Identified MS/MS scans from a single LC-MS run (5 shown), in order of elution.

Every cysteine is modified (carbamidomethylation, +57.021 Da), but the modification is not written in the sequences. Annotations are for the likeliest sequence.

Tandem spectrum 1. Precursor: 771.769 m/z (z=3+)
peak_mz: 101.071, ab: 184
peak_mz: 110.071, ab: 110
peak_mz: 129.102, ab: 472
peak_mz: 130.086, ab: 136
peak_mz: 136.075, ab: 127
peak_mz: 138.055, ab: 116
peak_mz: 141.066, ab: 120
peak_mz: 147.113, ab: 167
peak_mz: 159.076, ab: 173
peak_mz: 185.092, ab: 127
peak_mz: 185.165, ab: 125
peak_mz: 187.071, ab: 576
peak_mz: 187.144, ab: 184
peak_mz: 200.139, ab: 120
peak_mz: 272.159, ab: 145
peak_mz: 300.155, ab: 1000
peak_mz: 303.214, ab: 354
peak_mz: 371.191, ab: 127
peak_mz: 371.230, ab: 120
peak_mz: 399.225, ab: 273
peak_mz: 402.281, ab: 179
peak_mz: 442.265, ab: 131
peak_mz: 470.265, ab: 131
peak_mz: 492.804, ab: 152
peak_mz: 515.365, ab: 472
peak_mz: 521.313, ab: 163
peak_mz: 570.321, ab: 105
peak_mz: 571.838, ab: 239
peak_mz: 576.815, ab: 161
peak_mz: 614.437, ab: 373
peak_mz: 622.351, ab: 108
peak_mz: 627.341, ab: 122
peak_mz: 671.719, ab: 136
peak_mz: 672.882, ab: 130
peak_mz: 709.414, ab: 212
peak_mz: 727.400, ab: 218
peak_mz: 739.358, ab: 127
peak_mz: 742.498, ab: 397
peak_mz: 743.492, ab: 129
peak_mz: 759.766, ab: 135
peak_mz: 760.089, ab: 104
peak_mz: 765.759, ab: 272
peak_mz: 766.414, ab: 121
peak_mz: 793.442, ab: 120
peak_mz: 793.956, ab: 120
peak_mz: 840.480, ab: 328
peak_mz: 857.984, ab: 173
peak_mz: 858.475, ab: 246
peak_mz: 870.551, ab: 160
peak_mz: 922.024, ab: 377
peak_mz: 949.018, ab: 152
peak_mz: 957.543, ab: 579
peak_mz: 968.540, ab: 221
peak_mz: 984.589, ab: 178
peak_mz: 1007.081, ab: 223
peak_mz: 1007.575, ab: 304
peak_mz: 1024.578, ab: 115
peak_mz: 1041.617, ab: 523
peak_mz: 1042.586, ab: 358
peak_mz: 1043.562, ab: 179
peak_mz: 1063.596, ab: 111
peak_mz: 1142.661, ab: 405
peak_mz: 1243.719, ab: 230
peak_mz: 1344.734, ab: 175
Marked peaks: [(147.113, "y(1)"), (303.214, "y(2)"), (402.281, "y(3)"), (515.365, "y(4)"), (614.437, "y(5)"), (742.498, "y(6)"), (870.551, "y(7)"), (984.589, "y(8)"), (492.804, "y(8)^2"), (1041.617, "y(9)"), (521.313, "y(9)^2"), (1142.661, "y(10)"), (571.838, "y(10)^2"), (1243.719, "y(11)"), (622.351, "y(11)^2"), (1344.734, "y(12)"), (672.882, "y(12)^2"), (793.442, "y(14)^2"), (857.984, "y(15)^2"), (922.024, "y(16)^2"), (957.543, "y(17)^2"), (1007.081, "y(18)^2"), (671.719, "y(18)^3"), (709.414, "y(19)^3"), (187.071, "b(2)"), (300.155, "b(3)"), (399.225, "b(4)"), (470.265, "b(5)"), (727.400, "b(7)"), (840.480, "b(8)"), (968.540, "b(9)"), (129.102, "y(1)-H2O"), (130.086, "y(1)-NH3"), (1024.578, "y(9)-NH3"), (949.018, "y(17)-NH3^2"), (576.815, "b(11)-H2O^2"), (627.341, "b(12)-H2O^2"), (159.076, "a(2)"), (272.159, "a(3)"), (371.230, "a(4)"), (442.265, "a(5)"), (765.759, "prec-NH3^3"), (200.139, "internal AK"), (371.191, "internal EIQ"), (101.071, "Q immonium"), (1007.575, "y(18)^2 iso1")]
Top candidate: GELVAKEIQTTTGNQQVLVRK isolated at M+1 (confidence 0.99)
Monoisotopic mass: 2311.2860 Da
Backbone bonds with an ion: 19 of 20
Protein match: Retinol dehydrogenase 11 (RDH11, Q8TC12)
Position in protein: 78-98

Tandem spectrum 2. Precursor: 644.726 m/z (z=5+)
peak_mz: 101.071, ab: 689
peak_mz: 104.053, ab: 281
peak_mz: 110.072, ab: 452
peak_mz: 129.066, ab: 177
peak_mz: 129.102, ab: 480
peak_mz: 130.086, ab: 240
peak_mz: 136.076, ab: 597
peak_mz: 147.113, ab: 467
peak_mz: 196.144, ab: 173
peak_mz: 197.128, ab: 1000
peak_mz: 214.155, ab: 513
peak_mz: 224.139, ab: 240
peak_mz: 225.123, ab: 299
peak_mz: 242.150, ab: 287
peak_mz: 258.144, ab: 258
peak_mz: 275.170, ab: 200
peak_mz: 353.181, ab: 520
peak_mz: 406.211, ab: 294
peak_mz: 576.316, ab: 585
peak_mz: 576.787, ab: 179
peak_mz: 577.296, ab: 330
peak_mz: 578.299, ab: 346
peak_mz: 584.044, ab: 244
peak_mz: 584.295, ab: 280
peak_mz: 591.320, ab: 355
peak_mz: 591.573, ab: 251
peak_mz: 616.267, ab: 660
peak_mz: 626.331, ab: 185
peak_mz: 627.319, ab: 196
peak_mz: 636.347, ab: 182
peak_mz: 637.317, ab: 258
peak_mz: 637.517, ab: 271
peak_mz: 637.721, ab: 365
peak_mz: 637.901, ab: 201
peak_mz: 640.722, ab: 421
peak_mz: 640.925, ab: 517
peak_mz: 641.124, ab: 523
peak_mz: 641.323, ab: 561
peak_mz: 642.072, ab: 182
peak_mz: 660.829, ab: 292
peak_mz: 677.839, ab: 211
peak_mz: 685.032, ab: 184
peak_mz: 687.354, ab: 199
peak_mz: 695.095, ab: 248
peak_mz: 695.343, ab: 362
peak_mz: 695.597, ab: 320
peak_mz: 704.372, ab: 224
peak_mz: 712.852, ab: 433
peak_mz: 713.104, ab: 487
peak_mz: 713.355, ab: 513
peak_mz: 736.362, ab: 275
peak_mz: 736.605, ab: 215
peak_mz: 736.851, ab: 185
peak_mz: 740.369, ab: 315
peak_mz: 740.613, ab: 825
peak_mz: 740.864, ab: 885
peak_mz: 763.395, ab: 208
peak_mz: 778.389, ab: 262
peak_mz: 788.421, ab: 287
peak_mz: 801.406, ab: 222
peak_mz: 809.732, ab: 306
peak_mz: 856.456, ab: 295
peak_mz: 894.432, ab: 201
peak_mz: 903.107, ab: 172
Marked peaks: [(147.113, "y(1)"), (275.170, "y(2)"), (406.211, "y(3)"), (576.316, "y(5)"), (704.372, "y(6)"), (809.732, "y(19)^3"), (242.150, "b(2)"), (129.102, "y(1)-H2O"), (130.086, "y(1)-NH3"), (258.144, "y(2)-NH3"), (687.354, "y(6)-NH3"), (641.323, "y(11)-NH3^2"), (224.139, "b(2)-H2O"), (225.123, "b(2)-NH3"), (353.181, "b(3)-NH3"), (636.347, "b(7)-H2O"), (740.864, "b(13)-H2O^2"), (101.071, "a(1)"), (214.155, "a(2)"), (640.722, "prec-H2O^5"), (104.053, "M immonium"), (110.072, "H immonium"), (136.076, "Y immonium"), (640.925, "prec-H2O^5 iso1"), (641.124, "prec-H2O^5 iso2")]
Top candidate: QLQAAAAHWQQHQQHRVGFQYQGIMQK isolated at M+2 (confidence 0.90)
Monoisotopic mass: 3216.5900 Da
Backbone bonds with an ion: 7 of 26
Protein match: YLP motif-containing protein 1 (YLPM1, P49750)
Position in protein: 382-408

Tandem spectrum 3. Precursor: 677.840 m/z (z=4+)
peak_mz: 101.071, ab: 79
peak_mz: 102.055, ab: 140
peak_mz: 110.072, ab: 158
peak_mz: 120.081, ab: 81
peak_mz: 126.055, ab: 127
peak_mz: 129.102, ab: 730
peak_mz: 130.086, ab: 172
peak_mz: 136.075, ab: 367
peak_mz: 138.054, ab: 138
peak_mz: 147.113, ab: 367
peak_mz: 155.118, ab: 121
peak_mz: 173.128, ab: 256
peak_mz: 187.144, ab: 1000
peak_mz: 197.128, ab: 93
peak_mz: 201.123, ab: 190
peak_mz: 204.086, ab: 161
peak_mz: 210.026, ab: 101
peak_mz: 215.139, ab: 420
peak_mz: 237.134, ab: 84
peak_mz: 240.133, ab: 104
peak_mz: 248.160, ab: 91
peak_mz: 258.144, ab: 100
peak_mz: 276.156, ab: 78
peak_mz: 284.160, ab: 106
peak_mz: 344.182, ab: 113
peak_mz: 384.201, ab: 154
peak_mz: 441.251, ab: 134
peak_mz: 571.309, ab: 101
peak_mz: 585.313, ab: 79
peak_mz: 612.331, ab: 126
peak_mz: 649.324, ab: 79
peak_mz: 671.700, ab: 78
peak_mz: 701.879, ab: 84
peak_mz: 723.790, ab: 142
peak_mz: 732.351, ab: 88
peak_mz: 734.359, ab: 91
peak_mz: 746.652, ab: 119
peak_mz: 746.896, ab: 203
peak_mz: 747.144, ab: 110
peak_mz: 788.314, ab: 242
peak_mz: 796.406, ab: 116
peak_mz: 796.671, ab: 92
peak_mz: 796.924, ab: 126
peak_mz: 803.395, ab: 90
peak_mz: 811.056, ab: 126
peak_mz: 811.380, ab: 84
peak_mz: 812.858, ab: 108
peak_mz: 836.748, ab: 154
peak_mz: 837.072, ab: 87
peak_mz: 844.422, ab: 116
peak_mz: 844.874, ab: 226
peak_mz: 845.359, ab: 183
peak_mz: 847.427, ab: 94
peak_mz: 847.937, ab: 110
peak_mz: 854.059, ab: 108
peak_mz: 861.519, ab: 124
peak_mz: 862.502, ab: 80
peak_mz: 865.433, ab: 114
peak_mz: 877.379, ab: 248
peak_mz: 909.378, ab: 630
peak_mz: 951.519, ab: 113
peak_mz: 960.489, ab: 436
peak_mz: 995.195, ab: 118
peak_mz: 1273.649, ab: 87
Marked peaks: [(147.113, "y(1)"), (960.489, "y(7)"), (1273.649, "y(10)"), (847.427, "y(13)^2"), (865.433, "y(21)^3"), (201.123, "b(2)"), (129.102, "y(1)-H2O"), (130.086, "y(1)-NH3"), (284.160, "b(3)-H2O"), (649.324, "b(6)-H2O"), (173.128, "a(2)"), (102.055, "E immonium"), (110.072, "H immonium"), (120.081, "F immonium"), (136.075, "Y immonium"), (847.937, "y(13)^2 iso1")]
Top candidate: LSTVEHM(ox)TVYEKEAIPSRFYYK isolated at M+1 (confidence 0.90)
Monoisotopic mass: 2706.3363 Da
Backbone bonds with an ion: 6 of 21
Protein match: Glycerophosphocholine cholinephosphodiesterase ENPP6 (ENPP6, Q6UWR7)
Position in protein: 290-311

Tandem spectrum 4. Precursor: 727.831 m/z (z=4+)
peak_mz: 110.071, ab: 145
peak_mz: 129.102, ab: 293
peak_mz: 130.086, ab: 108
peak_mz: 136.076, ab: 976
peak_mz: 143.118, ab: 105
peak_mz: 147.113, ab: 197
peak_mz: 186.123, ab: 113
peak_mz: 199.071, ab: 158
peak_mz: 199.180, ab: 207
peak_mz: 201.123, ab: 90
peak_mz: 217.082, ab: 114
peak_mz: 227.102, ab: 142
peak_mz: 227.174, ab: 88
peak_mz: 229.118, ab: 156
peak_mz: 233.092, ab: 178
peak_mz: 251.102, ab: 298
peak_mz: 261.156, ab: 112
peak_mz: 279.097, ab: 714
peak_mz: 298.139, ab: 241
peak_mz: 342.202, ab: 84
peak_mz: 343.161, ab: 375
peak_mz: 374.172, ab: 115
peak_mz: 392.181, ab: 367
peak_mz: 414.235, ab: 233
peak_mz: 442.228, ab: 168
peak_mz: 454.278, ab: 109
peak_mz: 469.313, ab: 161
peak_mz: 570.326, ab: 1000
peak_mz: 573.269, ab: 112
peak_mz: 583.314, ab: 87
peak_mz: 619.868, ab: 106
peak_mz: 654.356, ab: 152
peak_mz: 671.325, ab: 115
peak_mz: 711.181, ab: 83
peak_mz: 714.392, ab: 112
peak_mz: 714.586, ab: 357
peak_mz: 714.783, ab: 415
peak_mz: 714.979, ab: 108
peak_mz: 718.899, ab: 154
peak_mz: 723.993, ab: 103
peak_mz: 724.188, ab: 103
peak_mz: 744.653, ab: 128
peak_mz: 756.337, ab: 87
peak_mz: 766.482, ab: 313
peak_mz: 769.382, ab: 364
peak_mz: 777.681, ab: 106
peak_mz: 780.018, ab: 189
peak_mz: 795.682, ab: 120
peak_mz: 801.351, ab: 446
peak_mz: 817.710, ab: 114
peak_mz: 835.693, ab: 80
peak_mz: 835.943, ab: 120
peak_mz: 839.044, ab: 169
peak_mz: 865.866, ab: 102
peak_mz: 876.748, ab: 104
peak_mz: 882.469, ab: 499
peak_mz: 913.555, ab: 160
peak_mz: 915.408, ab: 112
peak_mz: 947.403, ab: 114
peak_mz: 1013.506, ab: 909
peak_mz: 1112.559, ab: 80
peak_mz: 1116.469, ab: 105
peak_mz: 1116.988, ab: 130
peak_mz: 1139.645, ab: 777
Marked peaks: [(147.113, "y(1)"), (261.156, "y(2)"), (865.866, "y(15)^2"), (947.403, "y(16)^2"), (1116.469, "y(19)^2"), (744.653, "y(19)^3"), (777.681, "y(20)^3"), (801.351, "y(21)^3"), (839.044, "y(22)^3"), (876.748, "y(23)^3"), (279.097, "b(2)"), (392.181, "b(3)"), (1013.506, "b(9)"), (129.102, "y(1)-H2O"), (130.086, "y(1)-NH3"), (915.408, "y(16)-CH4SO^2"), (374.172, "b(3)-H2O"), (251.102, "a(2)"), (342.202, "internal DLI"), (110.071, "H immonium"), (136.076, "Y immonium")]
Top candidate: YDLIAVSNHYGGM(ox)RDGHYTTFACNK isolated at M+2 (confidence 0.85); or anything else (confidence 0.15)
Monoisotopic mass: 2905.2912 Da
Backbone bonds with an ion: 9 of 24
Protein match: Ubiquitin carboxyl-terminal hydrolase 11 (USP11, P51784)
Position in protein: 872-896

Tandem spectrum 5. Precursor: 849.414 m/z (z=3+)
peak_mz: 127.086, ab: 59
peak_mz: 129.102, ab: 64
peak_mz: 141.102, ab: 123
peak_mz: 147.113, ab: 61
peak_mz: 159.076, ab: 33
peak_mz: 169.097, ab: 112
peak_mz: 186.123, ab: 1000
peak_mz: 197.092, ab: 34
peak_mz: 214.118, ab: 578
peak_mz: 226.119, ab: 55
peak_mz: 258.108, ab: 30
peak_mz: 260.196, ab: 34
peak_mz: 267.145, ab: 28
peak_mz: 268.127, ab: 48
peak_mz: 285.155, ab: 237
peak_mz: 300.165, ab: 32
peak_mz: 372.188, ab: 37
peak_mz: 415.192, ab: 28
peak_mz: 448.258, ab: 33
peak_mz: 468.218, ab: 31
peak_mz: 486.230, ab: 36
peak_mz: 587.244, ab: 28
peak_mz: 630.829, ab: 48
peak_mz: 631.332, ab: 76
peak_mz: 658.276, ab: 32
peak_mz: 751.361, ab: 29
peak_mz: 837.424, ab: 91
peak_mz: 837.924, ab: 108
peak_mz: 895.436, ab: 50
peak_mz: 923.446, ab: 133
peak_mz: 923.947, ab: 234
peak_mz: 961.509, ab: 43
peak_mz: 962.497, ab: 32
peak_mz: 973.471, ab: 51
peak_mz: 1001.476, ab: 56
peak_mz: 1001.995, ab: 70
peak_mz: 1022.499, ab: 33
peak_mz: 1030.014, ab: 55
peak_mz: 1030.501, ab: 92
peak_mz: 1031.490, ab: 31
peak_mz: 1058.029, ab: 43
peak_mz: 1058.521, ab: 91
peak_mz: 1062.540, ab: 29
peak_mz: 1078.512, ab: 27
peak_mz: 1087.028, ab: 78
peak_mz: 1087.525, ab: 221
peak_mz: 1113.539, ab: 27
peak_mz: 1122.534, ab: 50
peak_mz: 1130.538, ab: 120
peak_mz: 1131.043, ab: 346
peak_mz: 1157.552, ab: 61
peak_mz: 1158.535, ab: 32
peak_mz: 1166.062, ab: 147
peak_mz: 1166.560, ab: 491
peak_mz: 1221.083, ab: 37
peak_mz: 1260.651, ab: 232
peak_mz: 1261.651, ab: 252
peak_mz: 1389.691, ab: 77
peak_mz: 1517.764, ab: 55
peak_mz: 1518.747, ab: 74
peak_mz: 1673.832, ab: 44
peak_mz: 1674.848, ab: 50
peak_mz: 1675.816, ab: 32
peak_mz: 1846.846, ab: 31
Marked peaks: [(147.113, "y(1)"), (260.196, "y(2)"), (448.258, "y(4)"), (961.509, "y(8)"), (1062.540, "y(9)"), (1260.651, "y(11)"), (630.829, "y(11)^2"), (1389.691, "y(12)"), (1517.764, "y(13)"), (1673.832, "y(15)"), (837.424, "y(15)^2"), (923.446, "y(17)^2"), (1030.014, "y(20)^2"), (1058.521, "y(21)^2"), (1087.028, "y(22)^2"), (1130.538, "y(23)^2"), (1166.062, "y(24)^2"), (214.118, "b(2)"), (285.155, "b(3)"), (372.188, "b(4)"), (486.230, "b(6)"), (129.102, "y(1)-H2O"), (1078.512, "y(22)-NH3^2"), (1157.552, "y(24)-NH3^2"), (197.092, "b(2)-NH3"), (267.145, "b(3)-H2O"), (268.127, "b(3)-NH3"), (468.218, "b(6)-H2O"), (186.123, "a(2)"), (159.076, "internal AS"), (258.108, "internal QE"), (631.332, "y(11)^2 iso1"), (837.924, "y(15)^2 iso1"), (923.947, "y(17)^2 iso1"), (1087.525, "y(22)^2 iso1"), (1131.043, "y(23)^2 iso1"), (1166.560, "y(24)^2 iso1"), (1261.651, "y(11) iso1"), (1674.848, "y(15) iso1")]
Top candidate: NVASGGGGVGDGVQEPTTGNWRGMLK isolated at M+2 (confidence 0.99)
Monoisotopic mass: 2543.2187 Da
Backbone bonds with an ion: 15 of 25
Protein match: Dynamin-1-like protein (DNM1L, O00429)
Position in protein: 569-594

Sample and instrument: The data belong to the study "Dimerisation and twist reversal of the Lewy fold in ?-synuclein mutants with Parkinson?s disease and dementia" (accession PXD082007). Derived from Homo sapiens. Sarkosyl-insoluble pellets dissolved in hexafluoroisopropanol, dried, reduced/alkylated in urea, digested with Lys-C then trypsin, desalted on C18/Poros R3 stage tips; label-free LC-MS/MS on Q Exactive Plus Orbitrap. Experimental condition: material: brain; extract: sarkosyl-insoluble fraction; clinical group: Parkinson's disease; method: label-free LC-MS/MS, Q Exactive Plus. The peptides come from proteins digested with trypsin. Fragmented by HCD.